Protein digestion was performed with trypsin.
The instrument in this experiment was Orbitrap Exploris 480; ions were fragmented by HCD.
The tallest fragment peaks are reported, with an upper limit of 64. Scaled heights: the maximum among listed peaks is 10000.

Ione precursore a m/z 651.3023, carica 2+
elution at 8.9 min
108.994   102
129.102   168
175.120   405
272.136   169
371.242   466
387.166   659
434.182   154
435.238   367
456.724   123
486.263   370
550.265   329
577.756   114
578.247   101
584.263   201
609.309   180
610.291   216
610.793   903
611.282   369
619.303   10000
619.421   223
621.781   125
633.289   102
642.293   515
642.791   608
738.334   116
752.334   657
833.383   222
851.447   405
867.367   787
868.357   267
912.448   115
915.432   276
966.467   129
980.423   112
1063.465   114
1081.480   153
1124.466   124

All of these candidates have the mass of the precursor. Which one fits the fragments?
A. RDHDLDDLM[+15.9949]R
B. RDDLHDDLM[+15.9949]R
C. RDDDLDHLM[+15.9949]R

Best fit: B
b and y ions matched to peaks: 7 for A, 9 for B and 7 for C.

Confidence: high
Ion assignments:
  175.120 y1
  272.136 b2
  371.242 y3-CH4SO
  387.166 b3
  434.182 b7²⁺
  435.238 y3
  550.265 y4
  619.303 b5-H2O
  642.293 precursor-H2O²⁺
  642.791 precursor-NH3²⁺
  752.334 b6
  867.367 b7
  915.432 y7
  966.467 y8-CH4SO